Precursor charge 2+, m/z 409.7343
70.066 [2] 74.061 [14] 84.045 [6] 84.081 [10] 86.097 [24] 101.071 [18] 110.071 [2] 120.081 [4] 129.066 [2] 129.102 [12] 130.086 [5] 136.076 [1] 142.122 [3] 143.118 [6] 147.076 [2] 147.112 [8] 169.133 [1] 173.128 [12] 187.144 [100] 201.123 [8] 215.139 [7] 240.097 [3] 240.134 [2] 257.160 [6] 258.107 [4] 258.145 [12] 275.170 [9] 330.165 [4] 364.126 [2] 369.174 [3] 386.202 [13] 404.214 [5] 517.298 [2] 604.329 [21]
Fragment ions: a1 at 74.06, E-H2O immonium at 84.05, K-NH3 immonium at 84.08, L/I immonium at 86.10, Q immonium at 101.07, y1-H2O at 129.10, y1-NH3 at 130.09, y1 at 147.11, internal LS-CO at 173.13, a2 at 187.14, internal LS at 201.12, b2 at 215.14, internal EQ-H2O at 240.10, y2-H2O at 257.16, internal EQ at 258.11, y2-NH3 at 258.15, y2 at 275.17, internal SIE at 330.17, y3-H2O at 386.20, y3 at 404.21, y4 at 517.30, y5 at 604.33
Interpretation: TLSIEQK (prob. 99%)
Modifications: none; Chemical formula: C35H63N9O13; Theoretical neutral mass: 817.4545 Da; Mass error: -0.6 ppm; Bonds covered: 5 of 6; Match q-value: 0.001; Residues whose order the peaks leave open: T1-L2

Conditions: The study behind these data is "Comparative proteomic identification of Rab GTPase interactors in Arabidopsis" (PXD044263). The origin of the sample is Arabidopsis thaliana. Recorded for this sample: strain: Col-0; material: roots; treatment: naphthyl acetic acid; dose: 5 µM; time: 3 days after treatment (17 days growth); medium: 0.3x Murashige and Skoog, 1% sucrose, liquid; extract: anti-GFP co-immunoprecipitation of crosslinked microsomes. The digesting enzyme was trypsin. Spectrometer: Q Exactive.